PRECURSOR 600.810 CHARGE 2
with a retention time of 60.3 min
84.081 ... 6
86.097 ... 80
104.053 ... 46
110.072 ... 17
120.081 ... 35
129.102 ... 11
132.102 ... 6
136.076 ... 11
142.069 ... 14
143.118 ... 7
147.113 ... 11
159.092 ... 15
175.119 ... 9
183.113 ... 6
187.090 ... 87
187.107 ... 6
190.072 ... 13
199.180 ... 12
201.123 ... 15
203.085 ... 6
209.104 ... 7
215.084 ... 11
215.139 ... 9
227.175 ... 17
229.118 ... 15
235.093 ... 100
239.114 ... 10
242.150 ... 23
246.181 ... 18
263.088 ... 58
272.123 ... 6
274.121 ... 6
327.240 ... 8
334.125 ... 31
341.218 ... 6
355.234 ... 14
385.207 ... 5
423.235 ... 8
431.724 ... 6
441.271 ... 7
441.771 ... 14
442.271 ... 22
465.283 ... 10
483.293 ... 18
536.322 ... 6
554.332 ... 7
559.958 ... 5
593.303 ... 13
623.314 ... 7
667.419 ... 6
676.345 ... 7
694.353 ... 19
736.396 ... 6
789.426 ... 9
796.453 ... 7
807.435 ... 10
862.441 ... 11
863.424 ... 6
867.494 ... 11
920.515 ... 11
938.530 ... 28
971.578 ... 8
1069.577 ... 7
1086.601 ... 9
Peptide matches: {"MMAAELAHTLL": 0.99}
Calculated monoisotopic mass: 1199.6043 Da
Explained intensity: 51%
Backbone bonds with an ion: 8 of 10
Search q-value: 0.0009
Species: Psylliodes chrysocephalus
Peptide ends: one end was not made by the enzyme
Matched peaks: y1+ (132.102), y4+ (483.293), y5+ (554.332), y6+ (667.419), y7+ (796.453), y8+ (867.494), y9+ (938.530), y10+ (1069.577), b2+ (263.088), b3+ (334.125), y2-H2O+ (227.175), y4-H2O+ (465.283), y5-H2O+ (536.322), y9-H2O+ (920.515), a2+ (235.093), int MA (203.085), int AH (209.104), int TL (215.139), int HT (239.114), int AAE (272.123), int MAA (274.121), int AAEL (385.207), int LAHT (423.235), imm L/I (86.097), imm M (104.053), imm H (110.072)

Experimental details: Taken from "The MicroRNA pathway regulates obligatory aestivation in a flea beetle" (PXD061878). Sampled organism(s): Psylliodes chrysocephalus. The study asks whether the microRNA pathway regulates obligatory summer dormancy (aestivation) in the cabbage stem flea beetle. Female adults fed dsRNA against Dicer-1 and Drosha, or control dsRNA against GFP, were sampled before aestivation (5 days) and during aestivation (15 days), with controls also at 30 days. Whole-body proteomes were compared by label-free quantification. Recorded for this sample: material: whole body, adult females (pool of 4). Digestion was done with trypsin. Instrument used: Q Exactive. Fragmentation used: HCD.